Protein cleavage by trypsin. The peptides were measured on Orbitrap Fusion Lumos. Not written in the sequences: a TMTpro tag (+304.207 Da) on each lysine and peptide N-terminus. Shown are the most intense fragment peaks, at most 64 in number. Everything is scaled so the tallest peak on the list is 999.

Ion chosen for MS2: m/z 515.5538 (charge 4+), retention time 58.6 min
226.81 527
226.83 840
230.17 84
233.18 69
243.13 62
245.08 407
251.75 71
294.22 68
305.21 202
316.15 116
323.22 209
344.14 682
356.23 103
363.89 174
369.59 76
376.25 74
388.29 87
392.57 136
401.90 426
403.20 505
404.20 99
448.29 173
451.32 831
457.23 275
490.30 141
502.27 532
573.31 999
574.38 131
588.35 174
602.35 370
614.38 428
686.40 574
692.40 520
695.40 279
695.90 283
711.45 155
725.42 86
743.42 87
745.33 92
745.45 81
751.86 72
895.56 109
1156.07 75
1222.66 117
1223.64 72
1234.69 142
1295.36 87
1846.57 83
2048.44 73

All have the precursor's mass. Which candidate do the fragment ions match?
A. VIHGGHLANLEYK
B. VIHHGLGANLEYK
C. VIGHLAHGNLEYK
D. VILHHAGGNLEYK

It's C: VIGHLAHGNLEYK.

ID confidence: 0.99
What each peak is:
305.21,whole tag
356.23,b4 2+
363.89,b8 3+
401.90,b9 3+
448.29,b6 2+
451.32,y1
574.38,b3
602.35,b9 2+
614.38,y2
711.45,b4
725.42,y3-H2O
743.42,y3
895.56,b6